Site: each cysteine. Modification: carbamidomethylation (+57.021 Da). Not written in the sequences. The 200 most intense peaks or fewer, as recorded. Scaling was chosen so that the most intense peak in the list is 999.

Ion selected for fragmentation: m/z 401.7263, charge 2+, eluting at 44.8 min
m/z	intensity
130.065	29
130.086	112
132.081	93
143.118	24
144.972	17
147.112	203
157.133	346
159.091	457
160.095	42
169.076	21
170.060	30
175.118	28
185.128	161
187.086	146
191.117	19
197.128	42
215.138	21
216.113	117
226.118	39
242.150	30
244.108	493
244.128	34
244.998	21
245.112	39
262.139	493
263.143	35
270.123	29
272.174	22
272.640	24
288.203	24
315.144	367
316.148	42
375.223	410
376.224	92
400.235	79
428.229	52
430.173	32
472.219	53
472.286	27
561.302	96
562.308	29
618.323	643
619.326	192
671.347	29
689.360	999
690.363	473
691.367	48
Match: IAGWLDK (prob. 99%)
Mods: none
Formula: C38H59N9O10
Calculated mass: 801.4385 Da
Error: -0.6 ppm
Share of listed intensity explained: 90%
Backbone bonds with an ion: 6 of 6
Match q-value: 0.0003
Measured neutral mass: 801.438 Da
Order not fixed by the main ion series: none
Matched peaks: y6 at 689.360; y5 at 618.323; y2 at 262.139; int. GW at 244.108; y6 M+1 at 690.363; imm. W at 159.091; y3 at 375.223; int. AGW at 315.144; a2 at 157.133; y1 at 147.112; y5 M+1 at 619.326; b2 at 185.128; int. GW-CO at 216.113; y1-NH3 at 130.086; y4 at 561.302; y3 M+1 at 376.224; a4 at 400.235; int. GWLD at 472.219; b4 at 428.229; y6 M+2 at 691.367; imm. W M+1 at 160.095; int. AGW M+1 at 316.148; int. GW M+1 at 245.112; y2 M+1 at 263.143; y2-H2O at 244.128; b3 at 242.150; y4 M+1 at 562.308; y6-H2O at 671.347; y4-NH3^2 at 272.640

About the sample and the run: Sampled organism(s): Mus musculus. Recorded for this sample: material: soleus muscle fiber sarcoplasm, laser-microdissected; extract: tryptic digest. Cleaved with trypsin. These spectra were measured on Q Exactive.